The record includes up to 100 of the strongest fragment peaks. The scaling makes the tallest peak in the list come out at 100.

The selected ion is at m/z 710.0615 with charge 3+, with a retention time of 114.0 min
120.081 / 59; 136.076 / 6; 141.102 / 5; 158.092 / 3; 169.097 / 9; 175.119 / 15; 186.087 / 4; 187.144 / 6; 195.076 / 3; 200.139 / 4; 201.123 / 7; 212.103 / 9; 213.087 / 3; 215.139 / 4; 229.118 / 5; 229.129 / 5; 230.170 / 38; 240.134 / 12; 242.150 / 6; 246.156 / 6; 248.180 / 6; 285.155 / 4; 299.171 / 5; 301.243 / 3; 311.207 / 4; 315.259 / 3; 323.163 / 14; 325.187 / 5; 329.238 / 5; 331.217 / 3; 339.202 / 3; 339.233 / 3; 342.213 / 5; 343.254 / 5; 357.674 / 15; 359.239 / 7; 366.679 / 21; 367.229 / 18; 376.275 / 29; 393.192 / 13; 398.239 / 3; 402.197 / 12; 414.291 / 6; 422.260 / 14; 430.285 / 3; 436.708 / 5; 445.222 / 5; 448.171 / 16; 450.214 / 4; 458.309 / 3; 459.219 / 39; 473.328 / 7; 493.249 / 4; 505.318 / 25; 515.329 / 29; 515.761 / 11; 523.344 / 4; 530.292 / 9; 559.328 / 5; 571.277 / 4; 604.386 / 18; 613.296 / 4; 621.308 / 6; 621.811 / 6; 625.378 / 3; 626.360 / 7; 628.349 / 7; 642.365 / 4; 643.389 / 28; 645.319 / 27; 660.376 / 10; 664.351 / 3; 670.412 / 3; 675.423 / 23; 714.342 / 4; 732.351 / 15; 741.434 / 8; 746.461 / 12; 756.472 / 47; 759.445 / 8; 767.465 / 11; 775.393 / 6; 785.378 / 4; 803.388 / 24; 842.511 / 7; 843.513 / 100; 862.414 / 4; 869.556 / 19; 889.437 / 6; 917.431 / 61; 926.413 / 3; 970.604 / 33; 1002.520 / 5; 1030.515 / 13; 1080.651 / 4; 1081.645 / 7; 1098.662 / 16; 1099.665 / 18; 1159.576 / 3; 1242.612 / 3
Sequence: [+229.1629]-HYDSANIQTILQGVLAR - 99%
Elemental formula: C91[13C]4H155N26[15N]O28
Precursor error: -0.6 ppm
Explained intensity: 57%
Bonds covered: 16 of 16
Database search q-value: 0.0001
Taxon: Drosophila melanogaster
Explained peaks:
immonium Y	136.08
y1-NH3	158.09
y1	175.12
internal-AN	186.09
internal-TI-CO	187.14
internal-TI	215.14
y2-NH3	229.13
tag ion	230.17
internal-IQ	242.15
y2	246.16
internal-QGV	285.16
internal-ANI	299.17
b3^2+	323.16
a1	339.23
y3-NH3	342.21
b4-H2O^2+	357.67
y3	359.24
b4^2+	366.68
b1	367.23
b5-H2O^2+	393.19
internal-LQGV	398.24
b5^2+	402.20
b6-H2O^2+	450.21
y4	458.31
b6^2+	459.22
y5	515.33
b7^2+	515.76
b2	530.29
b8-NH3^2+	571.28
b9-H2O^2+	621.31
b9-H2O^2+ 13C	621.81
y6-NH3	626.36
y6	643.39
b3	645.32
b4-H2O	714.34
b4	732.35
y7	756.47
a5	775.39
b5-H2O	785.38
b5	803.39
y8	869.56
a6	889.44
b6	917.43
y9	970.60
a7	1002.52
b7	1030.52
y10-H2O	1080.65
y10-NH3	1081.65
y10	1098.66
y10 13C	1099.67

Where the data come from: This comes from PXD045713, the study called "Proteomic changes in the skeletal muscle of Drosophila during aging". This one is from Drosophila melanogaster. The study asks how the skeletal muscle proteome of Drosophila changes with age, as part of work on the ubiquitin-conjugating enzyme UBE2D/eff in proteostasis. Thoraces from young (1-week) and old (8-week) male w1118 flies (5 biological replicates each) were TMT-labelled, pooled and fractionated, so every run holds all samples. The digestion used trypsin. Instrument used: Orbitrap Fusion. Fragmentation used: HCD.